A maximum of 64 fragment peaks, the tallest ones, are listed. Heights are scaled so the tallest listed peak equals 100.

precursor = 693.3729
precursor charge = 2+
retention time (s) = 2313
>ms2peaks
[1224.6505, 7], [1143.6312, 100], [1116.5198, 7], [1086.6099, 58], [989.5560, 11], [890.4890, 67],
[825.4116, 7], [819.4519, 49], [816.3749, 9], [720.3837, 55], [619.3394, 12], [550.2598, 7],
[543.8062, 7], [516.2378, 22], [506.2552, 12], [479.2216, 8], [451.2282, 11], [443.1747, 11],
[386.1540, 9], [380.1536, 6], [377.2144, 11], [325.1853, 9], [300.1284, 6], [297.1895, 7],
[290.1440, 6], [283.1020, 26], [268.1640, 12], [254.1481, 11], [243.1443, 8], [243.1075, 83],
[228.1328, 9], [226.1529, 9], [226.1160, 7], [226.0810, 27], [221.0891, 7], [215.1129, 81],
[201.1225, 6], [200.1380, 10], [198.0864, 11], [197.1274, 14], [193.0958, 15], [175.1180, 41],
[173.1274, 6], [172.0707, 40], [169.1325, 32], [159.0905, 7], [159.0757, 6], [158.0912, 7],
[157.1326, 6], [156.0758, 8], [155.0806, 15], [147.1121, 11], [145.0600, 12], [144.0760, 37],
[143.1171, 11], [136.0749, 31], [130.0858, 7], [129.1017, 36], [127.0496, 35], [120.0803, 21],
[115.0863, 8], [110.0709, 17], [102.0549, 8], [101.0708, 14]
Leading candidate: (cam)-NAGPVAVTIETTR (40%)
Annotated peaks: 102.0549 immonium E, 144.0760 a1, 155.0806 internal GP, 158.0912 y1-NH3, 169.1325 internal PV-CO, 172.0707 b1, 173.1274 internal VT-CO, 175.1180 y1, 197.1274 internal PV, 201.1225 internal VT, 215.1129 a2, 226.0810 b2-NH3, 226.1160 internal AGP, 243.1075 b2, 254.1481 internal GPV, 268.1640 internal PVA, 283.1020 b3-NH3, 300.1284 b3, 325.1853 internal AGPV, 377.2144 y3, 380.1536 b4-NH3, 479.2216 b5-NH3, 506.2552 y4, 543.8062 y10²⁺, 550.2598 b6-NH3, 619.3394 y5, 720.3837 y6, 819.4519 y7, 890.4890 y8, 989.5560 y9, 1086.6099 y10, 1143.6312 y11

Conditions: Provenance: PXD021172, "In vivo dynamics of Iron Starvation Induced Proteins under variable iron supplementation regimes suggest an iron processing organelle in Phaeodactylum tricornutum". organism=Phaeodactylum tricornutum. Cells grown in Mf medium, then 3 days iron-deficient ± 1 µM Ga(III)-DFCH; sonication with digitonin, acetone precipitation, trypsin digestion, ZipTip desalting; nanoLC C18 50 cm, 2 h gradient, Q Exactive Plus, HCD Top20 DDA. Recorded for this sample: material: cells. The digest was prepared with trypsin. These spectra were measured on Q Exactive Plus.